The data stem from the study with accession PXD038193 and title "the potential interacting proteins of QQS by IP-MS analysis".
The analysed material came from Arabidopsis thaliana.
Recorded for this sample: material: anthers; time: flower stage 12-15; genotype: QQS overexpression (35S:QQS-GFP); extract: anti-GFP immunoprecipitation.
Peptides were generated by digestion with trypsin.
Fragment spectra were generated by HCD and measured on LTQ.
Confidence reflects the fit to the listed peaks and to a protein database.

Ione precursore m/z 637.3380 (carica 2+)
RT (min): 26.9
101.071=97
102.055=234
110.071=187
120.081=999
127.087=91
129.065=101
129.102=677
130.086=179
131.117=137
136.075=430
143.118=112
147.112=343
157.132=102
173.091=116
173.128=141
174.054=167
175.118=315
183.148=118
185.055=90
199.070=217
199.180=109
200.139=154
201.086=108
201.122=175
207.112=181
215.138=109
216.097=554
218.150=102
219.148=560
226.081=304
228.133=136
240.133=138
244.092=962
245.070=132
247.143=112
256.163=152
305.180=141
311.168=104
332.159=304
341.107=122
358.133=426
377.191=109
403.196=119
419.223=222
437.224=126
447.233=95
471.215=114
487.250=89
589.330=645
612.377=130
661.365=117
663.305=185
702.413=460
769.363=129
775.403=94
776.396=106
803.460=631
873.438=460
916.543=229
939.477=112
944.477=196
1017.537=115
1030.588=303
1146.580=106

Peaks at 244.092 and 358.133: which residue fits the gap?
gap=114.041; residue=asparagine (N); residue mass=114.043

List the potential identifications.
NENLTLGLNSAK
Confidence: firm

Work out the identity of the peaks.
244.09 is b2, 129.10 is y1-H2O, 589.33 is y6, 803.46 is y8, 216.10 is a2, 702.41 is y7, 358.13 is b3, 147.11 is y1, 226.08 is b2-H2O, 1030.59 is y10, 102.06 is imm E, 916.54 is y9, 419.22 is y4, 130.09 is y1-NH3, 201.12 is y2-NH3, 200.14 is y2-H2O, 305.18 is y3, 341.11 is b3-NH3, 471.22 is b4, 218.15 is y2

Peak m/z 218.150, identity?
The ion y2 accounts for m/z 218.150: the last 2 residues (AK), charge 1+.

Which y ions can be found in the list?
y1, y2, y3, y4, y6, y7, y8, y9 and y10.

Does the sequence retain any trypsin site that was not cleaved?
No.